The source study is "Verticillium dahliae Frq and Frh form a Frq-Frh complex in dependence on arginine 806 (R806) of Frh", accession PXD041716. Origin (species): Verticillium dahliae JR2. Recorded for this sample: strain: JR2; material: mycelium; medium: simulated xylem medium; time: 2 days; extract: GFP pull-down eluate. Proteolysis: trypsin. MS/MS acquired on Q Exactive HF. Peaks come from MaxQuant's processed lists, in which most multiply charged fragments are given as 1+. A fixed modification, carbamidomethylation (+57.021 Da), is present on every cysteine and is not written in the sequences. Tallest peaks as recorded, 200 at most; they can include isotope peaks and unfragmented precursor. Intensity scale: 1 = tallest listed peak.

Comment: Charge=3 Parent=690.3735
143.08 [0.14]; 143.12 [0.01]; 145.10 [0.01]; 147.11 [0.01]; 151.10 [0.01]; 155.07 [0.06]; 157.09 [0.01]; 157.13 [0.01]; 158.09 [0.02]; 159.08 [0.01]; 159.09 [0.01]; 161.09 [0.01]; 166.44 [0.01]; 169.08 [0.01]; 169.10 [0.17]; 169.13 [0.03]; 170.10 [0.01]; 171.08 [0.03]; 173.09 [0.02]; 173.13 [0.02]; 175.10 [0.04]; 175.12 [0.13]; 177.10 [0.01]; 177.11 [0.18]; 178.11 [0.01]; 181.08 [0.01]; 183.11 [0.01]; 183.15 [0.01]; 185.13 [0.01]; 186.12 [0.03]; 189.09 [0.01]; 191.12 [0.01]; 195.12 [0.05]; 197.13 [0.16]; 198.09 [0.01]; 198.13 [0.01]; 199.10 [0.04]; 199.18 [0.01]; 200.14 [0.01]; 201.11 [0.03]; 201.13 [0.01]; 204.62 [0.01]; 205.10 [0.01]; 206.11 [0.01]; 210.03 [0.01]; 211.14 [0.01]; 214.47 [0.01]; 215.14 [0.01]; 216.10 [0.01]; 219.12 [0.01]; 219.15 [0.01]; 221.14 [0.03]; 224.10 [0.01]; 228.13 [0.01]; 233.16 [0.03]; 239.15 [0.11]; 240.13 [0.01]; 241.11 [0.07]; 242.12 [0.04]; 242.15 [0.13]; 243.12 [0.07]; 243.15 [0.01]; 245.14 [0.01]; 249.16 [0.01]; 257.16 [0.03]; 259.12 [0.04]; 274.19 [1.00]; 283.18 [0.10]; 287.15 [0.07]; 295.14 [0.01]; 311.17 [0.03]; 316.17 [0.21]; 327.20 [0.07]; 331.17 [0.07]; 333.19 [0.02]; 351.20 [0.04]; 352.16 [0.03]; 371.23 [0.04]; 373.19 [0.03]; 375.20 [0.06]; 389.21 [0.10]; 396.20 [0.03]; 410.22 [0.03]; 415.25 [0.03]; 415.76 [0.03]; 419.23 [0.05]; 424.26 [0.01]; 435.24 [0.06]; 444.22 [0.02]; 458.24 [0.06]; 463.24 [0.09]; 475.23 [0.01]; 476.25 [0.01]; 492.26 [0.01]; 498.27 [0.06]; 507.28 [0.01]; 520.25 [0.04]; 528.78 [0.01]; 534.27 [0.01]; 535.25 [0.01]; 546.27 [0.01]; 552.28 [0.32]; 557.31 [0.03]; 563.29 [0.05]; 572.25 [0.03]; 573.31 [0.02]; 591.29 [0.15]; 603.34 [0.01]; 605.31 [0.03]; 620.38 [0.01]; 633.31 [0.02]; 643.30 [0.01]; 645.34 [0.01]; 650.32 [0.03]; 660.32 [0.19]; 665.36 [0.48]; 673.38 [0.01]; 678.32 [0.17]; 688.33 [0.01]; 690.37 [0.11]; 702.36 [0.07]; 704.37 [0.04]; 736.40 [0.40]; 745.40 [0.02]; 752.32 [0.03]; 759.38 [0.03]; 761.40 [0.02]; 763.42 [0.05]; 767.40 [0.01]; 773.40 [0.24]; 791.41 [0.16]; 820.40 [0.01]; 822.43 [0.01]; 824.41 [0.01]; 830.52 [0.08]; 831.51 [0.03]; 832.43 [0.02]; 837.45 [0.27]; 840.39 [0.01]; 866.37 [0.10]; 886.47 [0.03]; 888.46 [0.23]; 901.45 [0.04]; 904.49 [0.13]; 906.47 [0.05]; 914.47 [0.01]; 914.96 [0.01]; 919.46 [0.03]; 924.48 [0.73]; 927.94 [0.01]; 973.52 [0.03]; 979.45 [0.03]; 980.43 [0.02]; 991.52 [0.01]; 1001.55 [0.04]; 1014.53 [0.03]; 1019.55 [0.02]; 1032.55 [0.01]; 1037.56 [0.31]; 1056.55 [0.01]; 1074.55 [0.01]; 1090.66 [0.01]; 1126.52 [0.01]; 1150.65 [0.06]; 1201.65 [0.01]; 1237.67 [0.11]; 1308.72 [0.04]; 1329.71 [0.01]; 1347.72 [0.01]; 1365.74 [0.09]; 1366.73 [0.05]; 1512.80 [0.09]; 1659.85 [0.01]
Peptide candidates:
1. AAVPAFFGASLLSTAIYDVR | 99%
PTMs: none
Chemical formula: C97H149N23O27
Error: -0.3 ppm
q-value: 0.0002
From protein: Prohibitin (BJF96_g2641, A0A2J8DCQ2)
Residues: 11-30
Species: Verticillium dahliae
What each peak is: b2 = 143.08, internal TA-CO = 145.10, internal AI-CO = 157.13, y1-NH3 = 158.09, internal AS = 159.08, internal ST-CO = 161.09, internal PA = 169.10, internal VP-CO = 169.13, internal PA+i = 170.10, internal ST-H2O = 171.08, internal TA = 173.09, y1 = 175.12, internal AI = 185.13, internal ST = 189.09, internal VP = 197.13, internal GAS-H2O = 198.09, internal VP+i = 198.13, internal FG = 205.10, internal GAS = 216.10, b3 = 242.15, b3+i = 243.15, y2-NH3 = 257.16, y2 = 274.19, internal FF = 295.14, internal PAF = 316.17, y5²⁺ = 333.19, internal FFG = 352.16, y3 = 389.21, y7-H2O²⁺ = 410.22, y7²⁺ = 419.23, internal PAFF = 463.24, internal PAFFG = 520.25, y4-H2O = 534.27, y4-NH3 = 535.25, y4 = 552.28, b6 = 557.31, internal PAFFGA = 591.29, y5 = 665.36, p³⁺ = 690.37, b7 = 704.37, y6 = 736.40, b8 = 761.40, b9 = 832.43, y7 = 837.45, b10-H2O = 901.45, y8-H2O = 906.47, y8 = 924.48, y9-H2O = 1019.55, b11 = 1032.55, y9 = 1037.56, y10 = 1150.65, y11 = 1237.67, y12 = 1308.72, y13-H2O = 1347.72, y13 = 1365.74, y14 = 1512.80